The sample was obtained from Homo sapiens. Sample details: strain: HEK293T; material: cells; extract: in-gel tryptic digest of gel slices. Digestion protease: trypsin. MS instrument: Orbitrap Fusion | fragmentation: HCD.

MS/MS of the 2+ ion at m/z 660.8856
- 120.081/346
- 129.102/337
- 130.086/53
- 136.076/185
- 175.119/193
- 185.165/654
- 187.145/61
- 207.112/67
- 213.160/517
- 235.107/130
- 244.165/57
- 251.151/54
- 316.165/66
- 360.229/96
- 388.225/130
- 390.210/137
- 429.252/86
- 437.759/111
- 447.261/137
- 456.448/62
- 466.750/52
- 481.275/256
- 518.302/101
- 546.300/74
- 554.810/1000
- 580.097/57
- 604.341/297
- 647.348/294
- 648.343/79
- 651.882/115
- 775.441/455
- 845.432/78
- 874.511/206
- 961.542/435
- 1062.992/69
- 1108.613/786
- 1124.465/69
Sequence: IVFSVKEKSQR - 99%
Intensity explained: 84%
From protein: PAX3- and PAX7-binding protein 1 (PAXBP1, Q9Y5B6)
Protein's organism: Homo sapiens
Order taken from the database: S9-Q10
Peaks accounted for:
554.810	y9²⁺
1108.613	y9
185.165	a2
213.160	b2
775.441	y6
961.542	y8
120.081	immonium F
604.341	y10²⁺
647.348	y5
481.275	y8²⁺
874.511	y7
175.119	y1
390.210	y3
447.261	b4
235.107	int. FS
388.225	y6²⁺
651.882	precursor-H2O²⁺
437.759	y7²⁺
518.302	y4
360.229	b3
429.252	b4-H2O
546.300	y9-NH3²⁺
207.112	int. FS-CO